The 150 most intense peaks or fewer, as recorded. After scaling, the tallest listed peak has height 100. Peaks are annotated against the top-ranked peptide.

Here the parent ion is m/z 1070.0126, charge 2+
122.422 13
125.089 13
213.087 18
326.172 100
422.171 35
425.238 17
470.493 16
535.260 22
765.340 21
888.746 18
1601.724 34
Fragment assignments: internal PD 213.087; b3 326.172; y3 422.171; internal PDLV 425.238; y4 535.260; y6 765.340; y14 1601.724
Likeliest peptide: LPDLVTGDFDSITTEIC(cam)DK [90%]
Modifications: carbamidomethylation on C17 | Elemental formula: C92H147N21O35S | Precursor error: +0.8 ppm | Matched intensity: 80% | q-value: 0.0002 | From protein: Thiamin pyrophosphokinase 1 isoform X1 (LOC113500607, A0A7E5WAN9) | Protein's organism: Trichoplusia ni | Observed mass: 2138.011 Da | Order not shown by the fragments: L1-D3, L4-V5, T6-T13, T14-E15, C17-K19

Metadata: The study covers Spodoptera frugiperda and Trichoplusia ni. Conditions of this sample: strain: High Five; material: cells; extract: tryptic peptides, high pH reversed-phase prefractionated; method: MaxQuant Andromeda peak list, HCD FTMS. The peptides result from digestion with trypsin. Peaks come from MaxQuant's processed lists, in which most multiply charged fragments are given as 1+.